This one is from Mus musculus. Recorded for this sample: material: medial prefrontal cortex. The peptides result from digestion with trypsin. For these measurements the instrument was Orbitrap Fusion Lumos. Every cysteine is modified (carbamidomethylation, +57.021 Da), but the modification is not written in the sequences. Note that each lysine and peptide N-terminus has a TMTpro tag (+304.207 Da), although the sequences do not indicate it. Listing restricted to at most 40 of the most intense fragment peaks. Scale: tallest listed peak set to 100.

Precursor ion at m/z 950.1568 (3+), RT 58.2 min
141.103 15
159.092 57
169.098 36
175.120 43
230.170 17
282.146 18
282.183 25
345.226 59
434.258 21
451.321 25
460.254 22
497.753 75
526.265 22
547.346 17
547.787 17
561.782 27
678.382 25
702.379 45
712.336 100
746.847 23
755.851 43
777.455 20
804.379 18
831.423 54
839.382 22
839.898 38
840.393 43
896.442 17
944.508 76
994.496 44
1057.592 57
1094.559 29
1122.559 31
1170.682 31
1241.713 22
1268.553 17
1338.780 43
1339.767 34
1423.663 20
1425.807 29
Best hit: RDTMADGAWDSPALLLELEDAVR
Probability correct: 0.99
PTMs: only the fixed ones
Molecular formula: C117[13C]7H199N31[15N]2O41S
Theoretical neutral mass: 2847.4397 Da
Precursor error: +3.1 ppm
Intensity explained: 83%
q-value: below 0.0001
Precursor neutral mass: 2847.449 Da
Residues whose order the peaks leave open: R1-D6, W9-D10, L18-E19, A21-V22
What each peak is: 175.120 [y1], 345.226 [y3], 460.254 [y4], 702.379 [y6], 831.423 [y7], 944.508 [y8], 1057.592 [y9], 1170.682 [y10], 1241.713 [y11], 1338.780 [y12], 1425.807 [y13], 994.496 [b6], 497.753 [b6(2+)], 526.265 [b7(2+)], 1122.559 [b8], 561.782 [b8(2+)], 1423.663 [b10], 712.336 [b10(2+)], 755.851 [b11(2+)], 804.379 [b12(2+)], 839.898 [b13(2+)], 896.442 [b14(2+)], 746.847 [b11-H2O(2+)], 1094.559 [a8], 141.103 [int(PA-CO)], 169.098 [int(PA)], 282.183 [int(PAL)], 159.092 [W immonium], 840.393 [b13(2+) 13C]